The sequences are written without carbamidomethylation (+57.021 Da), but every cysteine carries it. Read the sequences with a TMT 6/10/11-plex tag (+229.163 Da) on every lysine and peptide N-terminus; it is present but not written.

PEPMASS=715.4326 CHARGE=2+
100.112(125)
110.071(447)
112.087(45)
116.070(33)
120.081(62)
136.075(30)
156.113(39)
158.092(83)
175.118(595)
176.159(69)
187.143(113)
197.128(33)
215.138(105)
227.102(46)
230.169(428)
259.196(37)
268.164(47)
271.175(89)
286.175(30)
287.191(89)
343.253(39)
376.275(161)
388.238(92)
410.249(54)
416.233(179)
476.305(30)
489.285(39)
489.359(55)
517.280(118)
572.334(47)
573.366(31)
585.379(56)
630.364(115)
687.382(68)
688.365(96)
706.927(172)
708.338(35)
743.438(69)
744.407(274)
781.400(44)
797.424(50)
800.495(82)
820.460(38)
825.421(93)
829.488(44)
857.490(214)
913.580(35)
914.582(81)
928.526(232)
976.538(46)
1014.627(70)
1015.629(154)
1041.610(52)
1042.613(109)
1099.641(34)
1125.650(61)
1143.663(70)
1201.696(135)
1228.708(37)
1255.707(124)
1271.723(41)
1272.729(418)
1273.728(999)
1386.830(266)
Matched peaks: 175.12 is y1 +R; 573.37 is y5; 800.50 is y8 +GGI; 913.58 is y9 +L; 1014.63 is y10 +T; 1143.66 is y11 +E; 572.33 is y11(2+); 287.19 is b1 +G; 416.23 is b2 +E; 517.28 is b3 +T; 630.36 is b4 +L; 687.38 is b5 +G; 744.41 is b6 +G; 857.49 is b7 +I; 928.53 is b8 +A; 1041.61 is b9 +I; 158.09 is y1-NH3; 271.18 is y2-NH3; 1125.65 is y11-H2O; 259.20 is a1; 388.24 is a2; 489.29 is a3; 268.16 is AIT-H2O internal; 286.18 is AIT internal; 112.09 is immonium R-NH3; 230.17 is intact tag
Top hit: GETLGGIAITLR, 99%
Modifications: only the fixed ones | Molecular formula: C60[13C]4H113N16[15N]O19 | Monoisotopic mass: 1428.8503 Da | Mass error: +0.2 ppm | Matched intensity: 41% | Bonds covered: 10 of 11 | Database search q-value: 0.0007 | Measured neutral mass: 1428.851 Da | Residues whose order the peaks leave open: T10-L11

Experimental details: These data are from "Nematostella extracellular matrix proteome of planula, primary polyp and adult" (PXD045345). The sample was taken from Nematostella vectensis. Sample details: material: decellularized mesoglea (extracellular matrix). Digestion was done with trypsin. Run on Q Exactive.